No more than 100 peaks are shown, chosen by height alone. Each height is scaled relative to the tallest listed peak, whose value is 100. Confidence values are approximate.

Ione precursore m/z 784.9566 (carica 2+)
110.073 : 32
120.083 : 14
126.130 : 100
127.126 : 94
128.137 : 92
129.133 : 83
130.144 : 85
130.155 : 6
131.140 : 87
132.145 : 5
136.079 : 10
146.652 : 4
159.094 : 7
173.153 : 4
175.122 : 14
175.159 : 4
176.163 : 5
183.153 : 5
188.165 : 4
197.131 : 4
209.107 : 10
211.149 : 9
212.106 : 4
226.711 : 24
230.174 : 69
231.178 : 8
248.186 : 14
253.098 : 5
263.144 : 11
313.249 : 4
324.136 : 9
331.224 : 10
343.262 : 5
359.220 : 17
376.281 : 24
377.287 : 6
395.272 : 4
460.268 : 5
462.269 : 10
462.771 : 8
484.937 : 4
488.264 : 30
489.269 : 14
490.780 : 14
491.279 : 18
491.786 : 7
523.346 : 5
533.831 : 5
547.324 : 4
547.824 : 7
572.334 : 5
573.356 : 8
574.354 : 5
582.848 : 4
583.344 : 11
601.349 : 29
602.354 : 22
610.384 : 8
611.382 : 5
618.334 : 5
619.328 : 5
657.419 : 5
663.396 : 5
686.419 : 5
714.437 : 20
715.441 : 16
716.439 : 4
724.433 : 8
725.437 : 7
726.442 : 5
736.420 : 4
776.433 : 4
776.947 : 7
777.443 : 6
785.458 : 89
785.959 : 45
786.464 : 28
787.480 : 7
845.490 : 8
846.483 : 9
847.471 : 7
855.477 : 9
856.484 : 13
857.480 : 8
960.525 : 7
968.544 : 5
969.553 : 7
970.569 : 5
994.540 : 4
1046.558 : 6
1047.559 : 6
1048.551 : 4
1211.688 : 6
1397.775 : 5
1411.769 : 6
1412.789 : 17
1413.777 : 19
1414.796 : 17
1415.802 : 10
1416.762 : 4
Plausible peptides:
1. (+229.16)-EELIMNSFK(+229.16), near certain, 99%
Elemental formula: C65[13C]8H119N13[15N]2O20S | Calculated monoisotopic mass: 1567.8686 Da | Explained intensity: 60% | Neutral mass: 1567.899 Da
Labelled peaks:
120.08 imm. F
126.13 reporter ion
127.13 reporter ion
128.14 reporter ion
129.13 reporter ion
130.14 reporter ion
131.14 reporter ion
132.15 reporter ion iso1
230.17 intact tag
231.18 intact tag iso1
331.22 a1
359.22 b1
376.28 y1
377.29 y1 iso1
460.27 a2
488.26 b2
489.27 b2 iso1
523.35 y2
573.36 a3
574.35 a3 iso1
583.34 b3-H2O
601.35 b3
602.35 b3 iso1
610.38 y3
611.38 y3 iso1
714.44 b4
715.44 b4 iso1
716.44 b4 iso2
724.43 y4
776.43 precursor-NH3 2+
776.95 precursor-NH3 2+ iso1
777.44 precursor-NH3 2+ iso2
845.49 b5
846.48 b5 iso1
855.48 y5
968.54 y6
1046.56 b7
1047.56 b7 iso1
1048.55 b7 iso2

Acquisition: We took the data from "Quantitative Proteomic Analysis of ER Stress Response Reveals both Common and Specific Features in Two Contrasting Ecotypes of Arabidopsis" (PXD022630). The origin of the sample is Arabidopsis thaliana. Sample details: material: whole seedlings. Proteins were proteolysed with trypsin. Fragment spectra were generated by HCD and measured on Q Exactive.